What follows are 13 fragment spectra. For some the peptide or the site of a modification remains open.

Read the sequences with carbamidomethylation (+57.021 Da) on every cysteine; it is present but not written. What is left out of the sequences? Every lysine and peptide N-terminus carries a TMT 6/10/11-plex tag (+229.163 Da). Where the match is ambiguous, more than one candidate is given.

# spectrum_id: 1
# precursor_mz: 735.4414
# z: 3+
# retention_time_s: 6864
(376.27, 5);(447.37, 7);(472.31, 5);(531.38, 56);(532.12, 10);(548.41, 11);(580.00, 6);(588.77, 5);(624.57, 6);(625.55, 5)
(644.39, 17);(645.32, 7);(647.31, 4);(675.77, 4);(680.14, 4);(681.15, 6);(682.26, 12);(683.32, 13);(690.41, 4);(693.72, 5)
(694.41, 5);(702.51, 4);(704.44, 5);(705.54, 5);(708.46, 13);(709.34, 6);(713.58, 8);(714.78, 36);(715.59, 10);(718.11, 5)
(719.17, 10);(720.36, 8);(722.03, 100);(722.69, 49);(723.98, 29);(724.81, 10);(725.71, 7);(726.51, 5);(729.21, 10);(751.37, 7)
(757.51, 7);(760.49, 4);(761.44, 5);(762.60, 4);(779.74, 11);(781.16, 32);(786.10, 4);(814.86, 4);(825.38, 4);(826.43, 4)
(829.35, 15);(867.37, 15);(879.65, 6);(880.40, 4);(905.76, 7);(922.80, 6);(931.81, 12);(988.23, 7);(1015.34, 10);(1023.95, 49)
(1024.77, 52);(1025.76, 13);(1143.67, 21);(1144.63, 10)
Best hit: LEGDLSLADKGVTAK
Confidence: 0.99
Share of listed intensity explained: 31%
Measured neutral mass: 2203.302 Da
Ions assigned:
376.27  y1
447.37  y2
472.31  b2
531.38  y6++ or y3-NH3
548.41  y3
624.57  y8++
644.39  b4
645.32  b4 isotope
681.15  y9++
704.44  y5
757.51  b5
779.74  b11++
781.16  y11++
826.43  b6-H2O
829.35  b12++
867.37  y13++
879.65  b13++
931.81  y14++
1143.67  b9
1144.63  b9 isotope

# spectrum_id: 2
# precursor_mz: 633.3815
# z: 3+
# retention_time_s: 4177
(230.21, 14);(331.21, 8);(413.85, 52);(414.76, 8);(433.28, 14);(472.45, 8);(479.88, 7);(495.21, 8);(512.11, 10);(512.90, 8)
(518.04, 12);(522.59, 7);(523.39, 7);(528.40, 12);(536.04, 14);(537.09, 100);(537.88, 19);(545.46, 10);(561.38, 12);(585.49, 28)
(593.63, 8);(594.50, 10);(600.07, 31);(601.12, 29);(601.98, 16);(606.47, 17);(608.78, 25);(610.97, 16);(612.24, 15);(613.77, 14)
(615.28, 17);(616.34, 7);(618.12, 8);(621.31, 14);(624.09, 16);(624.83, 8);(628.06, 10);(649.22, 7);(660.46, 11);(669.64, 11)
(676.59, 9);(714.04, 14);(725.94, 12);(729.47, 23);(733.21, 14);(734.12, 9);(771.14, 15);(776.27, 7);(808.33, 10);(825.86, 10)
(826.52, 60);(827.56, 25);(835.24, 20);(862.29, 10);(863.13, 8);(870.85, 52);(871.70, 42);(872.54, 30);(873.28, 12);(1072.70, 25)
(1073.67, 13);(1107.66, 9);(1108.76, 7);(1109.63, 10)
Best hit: EIEKNPPAQGK
Confidence: 0.99
Share of listed intensity explained: 38%
Measured neutral mass: 1897.123 Da
Ions assigned:
331.21  a1
413.85  y6++
433.28  y2
472.45  b2
479.88  b4++
537.09  b5++
561.38  y3
585.49  b6++
624.83  b7-H2O++
660.46  b8-H2O++
669.64  b8++
714.04  y9++
729.47  y5
826.52  y6
827.56  y6 isotope
1072.70  b5
1073.67  b5 isotope

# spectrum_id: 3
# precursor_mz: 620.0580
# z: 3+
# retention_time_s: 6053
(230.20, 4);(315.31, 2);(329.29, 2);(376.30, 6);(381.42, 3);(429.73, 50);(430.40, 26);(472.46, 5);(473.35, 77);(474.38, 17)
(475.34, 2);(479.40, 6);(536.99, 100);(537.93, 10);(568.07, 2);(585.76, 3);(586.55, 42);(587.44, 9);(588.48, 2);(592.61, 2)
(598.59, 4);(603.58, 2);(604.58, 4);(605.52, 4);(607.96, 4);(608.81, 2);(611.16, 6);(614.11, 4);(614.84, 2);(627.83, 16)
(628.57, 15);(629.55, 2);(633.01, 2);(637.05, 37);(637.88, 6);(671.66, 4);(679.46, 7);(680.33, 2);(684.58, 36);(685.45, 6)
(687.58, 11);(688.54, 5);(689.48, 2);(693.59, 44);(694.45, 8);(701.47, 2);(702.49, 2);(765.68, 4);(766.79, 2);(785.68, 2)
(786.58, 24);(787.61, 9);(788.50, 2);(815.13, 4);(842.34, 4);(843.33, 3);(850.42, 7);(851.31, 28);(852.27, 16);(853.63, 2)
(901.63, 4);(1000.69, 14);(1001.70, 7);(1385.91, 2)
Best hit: VKGDVDVTLPK
Confidence: 0.95
Could also be: VKGDVDISLPK 0.05
The fragments do not clearly separate these candidates.
Share of listed intensity explained: 69%
Measured neutral mass: 1857.152 Da
Ions assigned (best match):
329.29  b1
376.30  y1
429.73  b4++
473.35  y2
474.38  y2 isotope
479.40  b5++
536.99  b6++
586.55  y3 or b7++
627.83  b8-H2O++
637.05  b8++
684.58  b9-H2O++
687.58  y4
688.54  y4 isotope
693.59  b9++
765.68  y10++
786.58  y5
787.61  y5 isotope
901.63  y6
1000.69  y7
1001.70  y7 isotope
1385.91  b9

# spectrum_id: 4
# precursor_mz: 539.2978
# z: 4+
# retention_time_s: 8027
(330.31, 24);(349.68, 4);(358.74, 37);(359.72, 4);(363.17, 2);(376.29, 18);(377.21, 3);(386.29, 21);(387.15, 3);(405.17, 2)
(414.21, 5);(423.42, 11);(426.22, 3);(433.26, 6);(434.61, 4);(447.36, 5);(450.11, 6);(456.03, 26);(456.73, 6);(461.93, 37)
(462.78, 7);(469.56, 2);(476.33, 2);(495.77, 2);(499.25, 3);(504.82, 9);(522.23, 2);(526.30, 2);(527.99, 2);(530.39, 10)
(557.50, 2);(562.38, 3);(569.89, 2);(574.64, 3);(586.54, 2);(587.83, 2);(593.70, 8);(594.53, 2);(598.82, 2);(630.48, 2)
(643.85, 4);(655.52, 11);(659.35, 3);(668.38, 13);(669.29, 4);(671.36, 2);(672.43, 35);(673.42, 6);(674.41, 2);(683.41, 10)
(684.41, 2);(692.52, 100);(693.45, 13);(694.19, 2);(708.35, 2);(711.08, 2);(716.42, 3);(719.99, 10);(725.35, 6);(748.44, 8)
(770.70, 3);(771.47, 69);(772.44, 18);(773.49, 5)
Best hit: VDIDVPDVNIEGPDAK
Confidence: 0.45
Measured neutral mass: 2153.162 Da
Ions assigned:
330.31  y4++
358.74  y5++
376.29  y1
377.21  y1 isotope
423.42  y6++
447.36  y2
562.38  y3
655.52  b10++
659.35  y4
672.43  b4
673.42  b4 isotope
683.41  y11-H2O++
692.52  y11++
716.42  y5
719.99  b11++
748.44  b12++
771.47  b5
772.44  b5 isotope

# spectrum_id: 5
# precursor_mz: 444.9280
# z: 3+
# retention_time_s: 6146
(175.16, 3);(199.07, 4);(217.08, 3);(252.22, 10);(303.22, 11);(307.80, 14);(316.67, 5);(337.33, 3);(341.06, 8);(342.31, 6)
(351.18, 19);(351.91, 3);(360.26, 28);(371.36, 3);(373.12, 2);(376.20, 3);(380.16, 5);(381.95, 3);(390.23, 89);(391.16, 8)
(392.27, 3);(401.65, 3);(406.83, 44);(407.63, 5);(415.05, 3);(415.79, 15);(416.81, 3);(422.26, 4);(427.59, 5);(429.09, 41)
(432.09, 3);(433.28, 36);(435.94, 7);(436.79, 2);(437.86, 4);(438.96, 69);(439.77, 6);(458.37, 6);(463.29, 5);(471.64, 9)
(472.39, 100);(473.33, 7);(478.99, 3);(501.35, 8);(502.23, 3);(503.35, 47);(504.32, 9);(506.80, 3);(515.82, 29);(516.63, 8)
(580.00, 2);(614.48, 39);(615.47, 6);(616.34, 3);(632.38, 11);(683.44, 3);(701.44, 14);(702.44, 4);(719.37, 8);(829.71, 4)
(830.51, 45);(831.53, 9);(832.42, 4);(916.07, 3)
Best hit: LTGLSEISQR
Confidence: 0.99
Share of listed intensity explained: 75%
Measured neutral mass: 1331.762 Da
Ions assigned:
175.16  y1
252.22  y4++
303.22  y2
307.80  y5-H2O++ or b4++
316.67  y5++
351.18  b5++ or y6-H2O++
360.26  y6++
390.23  y3
391.16  y3 isotope
406.83  b6-H2O++
415.79  b6++
438.96  precursor-H2O+++
472.39  b7++
501.35  b3
502.23  b3 isotope
503.35  y4
504.32  y4 isotope
515.82  b8++
580.00  b9++
614.48  b4
615.47  b4 isotope
632.38  y5
683.44  b5-H2O
701.44  b5
702.44  b5 isotope
719.37  y6
830.51  b6
831.53  b6 isotope

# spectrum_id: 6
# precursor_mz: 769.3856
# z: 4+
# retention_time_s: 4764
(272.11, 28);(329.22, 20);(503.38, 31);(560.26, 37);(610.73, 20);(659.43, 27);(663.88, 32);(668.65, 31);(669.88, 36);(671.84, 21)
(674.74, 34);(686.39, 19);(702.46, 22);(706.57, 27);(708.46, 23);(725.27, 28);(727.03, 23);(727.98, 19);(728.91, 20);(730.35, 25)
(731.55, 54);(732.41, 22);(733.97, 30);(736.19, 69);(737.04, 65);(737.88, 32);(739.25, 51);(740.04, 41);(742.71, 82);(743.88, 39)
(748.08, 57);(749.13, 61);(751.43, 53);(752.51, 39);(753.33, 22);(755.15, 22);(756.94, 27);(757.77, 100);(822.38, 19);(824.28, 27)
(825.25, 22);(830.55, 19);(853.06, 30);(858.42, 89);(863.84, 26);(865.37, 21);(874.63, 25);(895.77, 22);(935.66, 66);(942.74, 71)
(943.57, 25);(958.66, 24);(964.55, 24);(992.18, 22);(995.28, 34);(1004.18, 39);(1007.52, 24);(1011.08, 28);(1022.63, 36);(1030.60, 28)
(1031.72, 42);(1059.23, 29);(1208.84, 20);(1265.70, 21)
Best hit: LSYDQQQQQQQQQQQQQQALQSR
Confidence: 0.90
Share of listed intensity explained: 17%
Measured neutral mass: 3073.513 Da
Ions assigned:
503.38  y4
671.84  y11++
702.46  y6
708.46  b4
727.03  y12-H2O++
736.19  y12++
830.55  y7
863.84  y14++
958.66  y8
964.55  b6
992.18  y16++
995.28  b14++
1059.23  b15++

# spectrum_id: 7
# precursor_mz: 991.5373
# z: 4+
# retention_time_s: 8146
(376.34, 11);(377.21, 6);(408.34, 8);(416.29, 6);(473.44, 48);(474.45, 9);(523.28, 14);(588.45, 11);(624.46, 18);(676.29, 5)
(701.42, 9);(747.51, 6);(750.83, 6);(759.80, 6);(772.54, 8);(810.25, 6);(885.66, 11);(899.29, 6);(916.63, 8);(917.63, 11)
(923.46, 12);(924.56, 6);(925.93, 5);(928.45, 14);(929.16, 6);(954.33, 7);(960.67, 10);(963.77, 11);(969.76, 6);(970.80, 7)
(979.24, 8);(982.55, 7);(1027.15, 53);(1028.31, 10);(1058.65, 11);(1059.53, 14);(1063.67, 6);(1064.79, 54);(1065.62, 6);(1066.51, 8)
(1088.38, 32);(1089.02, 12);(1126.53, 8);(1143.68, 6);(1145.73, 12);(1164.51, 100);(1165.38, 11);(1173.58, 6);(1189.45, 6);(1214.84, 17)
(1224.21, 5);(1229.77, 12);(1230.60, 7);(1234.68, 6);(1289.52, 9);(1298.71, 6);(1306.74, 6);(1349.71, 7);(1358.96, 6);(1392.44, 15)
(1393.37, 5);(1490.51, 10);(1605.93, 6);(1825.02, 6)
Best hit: KLDDDSDSPSFFEEKPEEPVVLALDPK
Confidence: 0.99
Share of listed intensity explained: 60%
Measured neutral mass: 3962.120 Da
Ions assigned:
376.34  y1
408.34  b3++
473.44  y2
474.45  y2 isotope
523.28  b5++
588.45  y3
624.46  b7++
701.42  y4
772.54  y5
885.66  y6
1027.15  b21+++ or b14-H2O++
1064.79  b22+++
1088.38  b23+++
1089.02  y25+++
1126.53  y26+++
1164.51  b25+++
1214.84  b15++
1229.77  b7-H2O
1230.60  b7-H2O isotope
1358.96  y20++
1392.44  b18++
1490.51  b20++

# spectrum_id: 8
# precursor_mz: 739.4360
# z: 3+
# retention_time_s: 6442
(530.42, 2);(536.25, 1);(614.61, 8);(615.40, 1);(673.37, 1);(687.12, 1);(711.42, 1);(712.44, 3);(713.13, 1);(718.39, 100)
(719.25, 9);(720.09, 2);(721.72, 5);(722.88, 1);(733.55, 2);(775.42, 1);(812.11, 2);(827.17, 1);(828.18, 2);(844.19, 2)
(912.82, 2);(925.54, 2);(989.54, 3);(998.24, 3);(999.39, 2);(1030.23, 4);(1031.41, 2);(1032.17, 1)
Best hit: VSM[+15.9949]PDVDLNLKGPK
Confidence: 0.90
Share of listed intensity explained: 13%
Measured neutral mass: 2215.286 Da
Ions assigned:
614.61  y7++
712.44  y9-H2O++
721.72  y9++
844.19  b11++
989.54  b7

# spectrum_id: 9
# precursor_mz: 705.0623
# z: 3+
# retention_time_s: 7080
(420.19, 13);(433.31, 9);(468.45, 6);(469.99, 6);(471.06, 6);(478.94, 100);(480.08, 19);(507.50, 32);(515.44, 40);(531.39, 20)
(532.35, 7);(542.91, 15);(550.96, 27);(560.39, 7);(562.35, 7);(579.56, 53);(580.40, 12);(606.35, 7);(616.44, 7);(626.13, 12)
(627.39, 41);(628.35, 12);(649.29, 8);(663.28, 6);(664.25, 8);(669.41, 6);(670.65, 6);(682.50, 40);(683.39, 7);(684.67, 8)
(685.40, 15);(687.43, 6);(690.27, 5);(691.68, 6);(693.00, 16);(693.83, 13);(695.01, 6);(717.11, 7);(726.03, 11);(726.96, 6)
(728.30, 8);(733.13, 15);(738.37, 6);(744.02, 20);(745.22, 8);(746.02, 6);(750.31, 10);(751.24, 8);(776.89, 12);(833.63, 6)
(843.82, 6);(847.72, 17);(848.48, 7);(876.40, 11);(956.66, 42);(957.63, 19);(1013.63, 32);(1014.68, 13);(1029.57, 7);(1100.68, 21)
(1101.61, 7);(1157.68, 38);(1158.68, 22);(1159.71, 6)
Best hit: GSPGVPSFAAGPPISEGK
Confidence: 0.99
Share of listed intensity explained: 60%
Measured neutral mass: 2112.165 Da
Ions assigned:
433.31  y2
478.94  y7++
507.50  y8++
515.44  b9++
542.91  y9++
550.96  b10++
562.35  y3
579.56  b11++
627.39  b5
628.35  b5 isotope
649.29  y4
733.13  b14++
744.02  y13++
776.89  b15++
956.66  y7
957.63  y7 isotope
1013.63  y8
1014.68  y8 isotope
1029.57  b9
1100.68  b10
1101.61  b10 isotope
1157.68  b11
1158.68  b11 isotope

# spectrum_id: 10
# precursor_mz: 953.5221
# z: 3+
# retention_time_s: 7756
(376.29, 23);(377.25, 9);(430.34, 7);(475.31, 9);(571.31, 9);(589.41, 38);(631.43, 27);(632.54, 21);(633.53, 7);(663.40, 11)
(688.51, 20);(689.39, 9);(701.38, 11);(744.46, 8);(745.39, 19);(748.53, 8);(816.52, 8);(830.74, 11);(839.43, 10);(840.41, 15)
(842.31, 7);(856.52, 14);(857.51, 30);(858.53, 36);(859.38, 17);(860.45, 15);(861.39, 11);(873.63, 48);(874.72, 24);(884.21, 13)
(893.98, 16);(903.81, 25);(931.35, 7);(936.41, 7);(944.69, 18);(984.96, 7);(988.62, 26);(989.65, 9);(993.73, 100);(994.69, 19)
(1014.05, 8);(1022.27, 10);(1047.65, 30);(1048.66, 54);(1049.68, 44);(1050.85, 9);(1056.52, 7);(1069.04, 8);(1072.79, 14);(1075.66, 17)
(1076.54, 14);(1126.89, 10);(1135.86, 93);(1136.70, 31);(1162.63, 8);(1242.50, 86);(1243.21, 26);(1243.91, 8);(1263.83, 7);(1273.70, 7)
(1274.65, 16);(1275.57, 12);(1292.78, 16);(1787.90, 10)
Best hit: TTDLSIQSPSADLEVQAGQVNVK
Confidence: 0.99
Share of listed intensity explained: 51%
Measured neutral mass: 2857.544 Da
Ions assigned:
376.29  y1
475.31  y2
589.41  y3
688.51  y4
689.39  y4 isotope
816.52  y5
856.52  y6-NH3
873.63  y6
874.72  y6 isotope
893.98  b15++
936.41  y16++
944.69  y7
988.62  b7
989.65  b7 isotope
993.73  b17++
1022.27  b18++
1047.65  a8 or y18-H2O++
1056.52  y18++
1072.79  y8
1075.66  b8
1076.54  b8 isotope
1126.89  b20-H2O++
1135.86  b20++
1242.50  b22++

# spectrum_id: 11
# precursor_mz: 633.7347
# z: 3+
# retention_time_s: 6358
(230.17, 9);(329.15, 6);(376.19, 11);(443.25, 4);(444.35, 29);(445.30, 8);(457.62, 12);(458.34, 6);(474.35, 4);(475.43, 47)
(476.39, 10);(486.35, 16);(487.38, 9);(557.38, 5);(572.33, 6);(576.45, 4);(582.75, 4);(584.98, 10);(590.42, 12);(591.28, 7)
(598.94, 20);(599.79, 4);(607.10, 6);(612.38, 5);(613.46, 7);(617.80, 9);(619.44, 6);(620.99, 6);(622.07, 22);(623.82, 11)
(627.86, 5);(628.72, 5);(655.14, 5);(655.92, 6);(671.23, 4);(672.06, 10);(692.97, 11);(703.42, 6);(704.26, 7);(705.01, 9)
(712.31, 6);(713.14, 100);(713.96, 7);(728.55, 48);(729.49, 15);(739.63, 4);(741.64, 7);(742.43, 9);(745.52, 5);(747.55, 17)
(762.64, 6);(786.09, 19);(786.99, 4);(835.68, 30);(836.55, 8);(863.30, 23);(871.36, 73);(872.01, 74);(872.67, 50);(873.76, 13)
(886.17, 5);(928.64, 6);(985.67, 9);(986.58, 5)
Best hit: VDLKGPQIDVK
Confidence: 0.99
Share of listed intensity explained: 41%
Measured neutral mass: 1898.182 Da
Ions assigned:
329.15  b1
376.19  y1
444.35  b2
445.30  b2 isotope
475.43  y2
476.39  y2 isotope
486.35  b5++ or y9+++
557.38  b3
572.33  y3-H2O
590.42  y3
598.94  b7++
672.06  y8++
703.42  y4
713.14  b9++
728.55  y9++
762.64  b10++
786.09  y10++
928.64  y6
985.67  y7
986.58  y7 isotope

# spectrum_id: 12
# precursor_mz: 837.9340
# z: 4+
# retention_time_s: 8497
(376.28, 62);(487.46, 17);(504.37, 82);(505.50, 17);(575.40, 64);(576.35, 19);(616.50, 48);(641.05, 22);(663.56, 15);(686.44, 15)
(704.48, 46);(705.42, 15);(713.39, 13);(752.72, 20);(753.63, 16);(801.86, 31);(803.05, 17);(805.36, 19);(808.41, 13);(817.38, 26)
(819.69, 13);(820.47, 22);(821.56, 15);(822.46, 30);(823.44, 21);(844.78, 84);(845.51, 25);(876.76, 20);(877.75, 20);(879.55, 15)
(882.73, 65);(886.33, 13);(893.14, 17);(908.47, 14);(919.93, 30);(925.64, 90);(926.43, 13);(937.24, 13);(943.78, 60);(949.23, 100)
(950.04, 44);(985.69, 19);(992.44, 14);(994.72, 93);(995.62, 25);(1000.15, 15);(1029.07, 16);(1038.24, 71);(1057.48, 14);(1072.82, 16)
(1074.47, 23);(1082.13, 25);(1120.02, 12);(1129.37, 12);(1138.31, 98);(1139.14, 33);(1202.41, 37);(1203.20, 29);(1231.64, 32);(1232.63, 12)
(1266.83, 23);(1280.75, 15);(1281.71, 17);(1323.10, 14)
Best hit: TSEVQELQNDLDRETSSLQELEAQK
Confidence: 0.90
Share of listed intensity explained: 42%
Measured neutral mass: 3347.707 Da
Ions assigned:
376.28  y1
504.37  y2
505.50  y2 isotope
575.40  y3
576.35  y3 isotope
686.44  y4-H2O
704.48  y4
705.42  y4 isotope
801.86  b12++
817.38  y5
879.55  b13++
943.78  b14++
985.69  b15-H2O++
994.72  b15++
1029.07  b16-H2O++
1038.24  b16++
1138.31  b18++
1202.41  b19++
1266.83  b20++
1323.10  b21++

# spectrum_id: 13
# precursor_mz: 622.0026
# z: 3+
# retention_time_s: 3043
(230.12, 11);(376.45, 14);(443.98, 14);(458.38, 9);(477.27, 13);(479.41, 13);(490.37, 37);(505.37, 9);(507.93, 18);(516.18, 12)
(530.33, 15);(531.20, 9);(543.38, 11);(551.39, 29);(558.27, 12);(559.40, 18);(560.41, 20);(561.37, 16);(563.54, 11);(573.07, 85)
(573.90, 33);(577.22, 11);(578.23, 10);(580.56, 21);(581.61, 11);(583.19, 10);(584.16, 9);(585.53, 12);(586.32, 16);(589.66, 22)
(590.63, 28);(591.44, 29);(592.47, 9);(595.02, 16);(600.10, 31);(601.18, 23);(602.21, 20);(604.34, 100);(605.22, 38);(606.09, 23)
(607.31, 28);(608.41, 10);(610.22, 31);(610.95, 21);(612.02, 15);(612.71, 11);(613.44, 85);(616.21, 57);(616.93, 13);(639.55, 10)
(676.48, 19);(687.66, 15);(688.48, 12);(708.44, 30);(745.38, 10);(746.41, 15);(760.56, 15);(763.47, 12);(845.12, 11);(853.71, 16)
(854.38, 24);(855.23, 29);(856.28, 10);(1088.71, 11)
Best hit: DRGVAASAGSSGENK
Confidence: 0.99
Share of listed intensity explained: 28%
Measured neutral mass: 1862.986 Da
Ions assigned:
376.45  y1
443.98  b7++
479.41  b8++
490.37  y2
507.93  b9++
530.33  a3
551.39  b10++
558.27  b3
595.02  b11++
604.34  y11++
616.21  precursor-H2O+++
676.48  y4
746.41  y5-NH3
760.56  y14++
763.47  y5

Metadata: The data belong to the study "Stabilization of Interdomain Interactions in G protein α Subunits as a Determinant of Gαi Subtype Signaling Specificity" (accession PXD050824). Sample: Homo sapiens. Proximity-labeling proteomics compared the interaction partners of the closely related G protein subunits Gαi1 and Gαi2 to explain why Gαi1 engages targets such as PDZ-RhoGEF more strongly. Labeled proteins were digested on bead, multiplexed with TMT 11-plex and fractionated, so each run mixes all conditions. For digestion, trypsin was used. Acquired on Orbitrap Fusion with CID. The fragment scans are low resolution (about ±0.5 m/z).